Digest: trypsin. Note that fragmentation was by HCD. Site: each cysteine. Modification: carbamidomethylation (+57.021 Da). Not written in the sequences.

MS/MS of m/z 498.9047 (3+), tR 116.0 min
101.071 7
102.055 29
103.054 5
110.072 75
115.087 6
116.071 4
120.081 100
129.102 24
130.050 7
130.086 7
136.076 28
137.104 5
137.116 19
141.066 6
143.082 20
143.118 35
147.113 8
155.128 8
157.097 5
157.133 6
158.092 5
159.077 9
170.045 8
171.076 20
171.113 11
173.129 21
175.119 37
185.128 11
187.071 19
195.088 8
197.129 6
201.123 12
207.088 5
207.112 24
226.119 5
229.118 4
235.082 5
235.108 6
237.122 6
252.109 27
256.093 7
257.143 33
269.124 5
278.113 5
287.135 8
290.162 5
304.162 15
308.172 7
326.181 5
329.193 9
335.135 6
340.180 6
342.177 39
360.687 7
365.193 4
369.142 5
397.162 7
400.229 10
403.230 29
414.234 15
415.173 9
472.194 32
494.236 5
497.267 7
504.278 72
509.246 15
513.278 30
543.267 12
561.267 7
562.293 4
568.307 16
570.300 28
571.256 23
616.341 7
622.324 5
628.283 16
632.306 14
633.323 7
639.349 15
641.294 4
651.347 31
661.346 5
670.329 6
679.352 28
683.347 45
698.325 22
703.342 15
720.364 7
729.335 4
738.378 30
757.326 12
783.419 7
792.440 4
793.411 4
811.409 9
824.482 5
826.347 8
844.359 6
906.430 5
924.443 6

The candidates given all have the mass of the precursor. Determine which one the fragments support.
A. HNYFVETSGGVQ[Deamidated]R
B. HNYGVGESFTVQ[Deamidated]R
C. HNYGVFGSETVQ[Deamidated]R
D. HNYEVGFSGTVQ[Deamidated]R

HNYGVGESFTVQ[Deamidated]R, labeled B.

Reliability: 0.99
Fragment ions:
- imm(F), 120.081
- imm(H), 110.072
- y4, 504.278
- y1, 175.119
- b4, 472.194
- y5, 651.347
- y6, 738.378
- y3, 403.230
- imm(E), 102.055
- imm(Y), 136.076
- b2, 252.109
- internal SF-CO, 207.112
- internal GV-CO, 129.102
- internal TV-CO, 173.129
- internal GE, 187.071
- b6, 628.283
- y2, 304.162
- internal TV, 201.123
- b7, 757.326
- internal GE-CO, 159.077
- b3, 415.173
- b8-H2O, 826.347
- y2-NH3, 287.135
- y6-H2O++, 360.687
- b3-H2O, 397.162
- y6-H2O, 720.364
- internal SF, 235.108
- internal NYG, 335.135
- b8, 844.359
- y8, 924.443
- y1-NH3, 158.092
- y5++, 326.181
- internal NY, 278.113
- internal GV, 157.097
- y8-H2O, 906.430
- b2-NH3, 235.082
- a7, 729.335
- internal VQ[Deamidated], 229.118